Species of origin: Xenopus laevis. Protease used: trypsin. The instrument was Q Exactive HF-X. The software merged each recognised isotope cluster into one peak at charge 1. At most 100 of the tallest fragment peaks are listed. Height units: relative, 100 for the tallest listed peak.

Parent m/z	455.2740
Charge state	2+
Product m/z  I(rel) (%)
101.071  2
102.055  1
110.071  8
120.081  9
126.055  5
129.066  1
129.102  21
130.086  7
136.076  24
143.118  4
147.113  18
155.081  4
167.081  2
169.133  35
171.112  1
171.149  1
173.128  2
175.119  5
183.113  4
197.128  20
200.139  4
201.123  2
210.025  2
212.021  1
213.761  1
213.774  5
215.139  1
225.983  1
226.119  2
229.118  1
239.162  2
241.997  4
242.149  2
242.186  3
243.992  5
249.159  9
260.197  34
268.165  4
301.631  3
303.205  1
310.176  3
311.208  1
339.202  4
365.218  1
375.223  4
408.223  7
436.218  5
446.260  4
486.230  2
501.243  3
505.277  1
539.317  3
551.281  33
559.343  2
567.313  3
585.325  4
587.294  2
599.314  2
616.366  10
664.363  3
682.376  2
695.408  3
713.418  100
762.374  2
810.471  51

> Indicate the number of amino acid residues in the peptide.
9 residues long.

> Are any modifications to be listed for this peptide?
No modification to report.

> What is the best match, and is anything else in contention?
VPPGLADLK
Posterior probability: 99%

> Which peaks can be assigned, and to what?
y1-H2O: 129.10
y1-NH3: 130.09
GL-CO internal: 143.12
y1: 147.11
PG internal: 155.08
a2: 169.13
GL internal: 171.11
b2: 197.13
DL-CO internal: 201.12
DL internal: 229.12
GLA internal: 242.15
y2-H2O: 242.19
y2: 260.20
PGL internal: 268.17
PGLA internal: 339.20
PPGL internal: 365.22
y3: 375.22
y4: 446.26
PPGLAD internal: 551.28
y5: 559.34
PGLADL internal: 567.31
y6: 616.37
y7-H2O: 695.41
y7: 713.42
y8: 810.47

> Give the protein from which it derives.
Asporin L homeolog (aspn.L, Q5XHD6), residues 303 to 311; it is shared, with other genes numbering 1.